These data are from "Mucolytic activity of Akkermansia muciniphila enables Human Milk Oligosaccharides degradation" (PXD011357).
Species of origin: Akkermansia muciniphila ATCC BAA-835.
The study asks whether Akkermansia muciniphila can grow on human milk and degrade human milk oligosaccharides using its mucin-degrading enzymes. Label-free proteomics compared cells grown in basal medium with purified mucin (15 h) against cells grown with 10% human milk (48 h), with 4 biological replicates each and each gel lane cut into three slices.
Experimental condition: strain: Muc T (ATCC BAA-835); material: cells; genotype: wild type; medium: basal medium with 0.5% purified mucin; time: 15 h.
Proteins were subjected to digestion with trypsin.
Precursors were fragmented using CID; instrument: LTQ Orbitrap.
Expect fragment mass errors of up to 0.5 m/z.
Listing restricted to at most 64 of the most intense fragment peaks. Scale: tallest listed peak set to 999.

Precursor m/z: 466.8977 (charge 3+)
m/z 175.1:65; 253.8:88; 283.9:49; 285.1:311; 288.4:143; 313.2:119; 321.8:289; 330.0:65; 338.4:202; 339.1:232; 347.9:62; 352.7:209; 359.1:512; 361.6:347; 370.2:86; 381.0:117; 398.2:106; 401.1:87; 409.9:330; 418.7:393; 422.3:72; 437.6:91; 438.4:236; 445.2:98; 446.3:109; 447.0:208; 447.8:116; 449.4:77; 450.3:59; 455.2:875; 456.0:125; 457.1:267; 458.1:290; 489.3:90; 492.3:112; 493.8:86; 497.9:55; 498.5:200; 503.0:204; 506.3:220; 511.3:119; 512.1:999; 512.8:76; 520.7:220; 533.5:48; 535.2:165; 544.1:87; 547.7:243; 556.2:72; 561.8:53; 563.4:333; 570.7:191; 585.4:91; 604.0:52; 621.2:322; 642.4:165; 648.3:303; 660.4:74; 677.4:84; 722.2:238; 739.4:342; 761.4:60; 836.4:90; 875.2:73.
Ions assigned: 175.1: y1+ +R | 359.1: y3+ +AL | 506.3: y4+ +F | 253.8: y4++ | 563.4: y5+ +G | 677.4: y6+ +N | 339.1: y6++ | 512.1: y9++ +DET | 492.3: b4+ | 621.2: b5+ +E | 722.2: b6+ +T | 361.6: b6++ | 836.4: b7+ +N | 418.7: b7++ | 447.0: b8++ +G | 520.7: b9++ +F | 556.2: b10++ +A | 489.3: y4-NH3+ | 761.4: y7-NH3+ | 352.7: b6-H2O++ | 409.9: b7-H2O++ | 875.2: b8-H2O+
Matches:
  YRGDETNGFALR, 0.99
Formula: C60H91N19O20
Calculated mass: 1397.6688 Da
Mass error: +1.8 ppm
Share of listed intensity explained: 45%
Bond coverage: 9 of 11
Precursor neutral mass: 1397.671 Da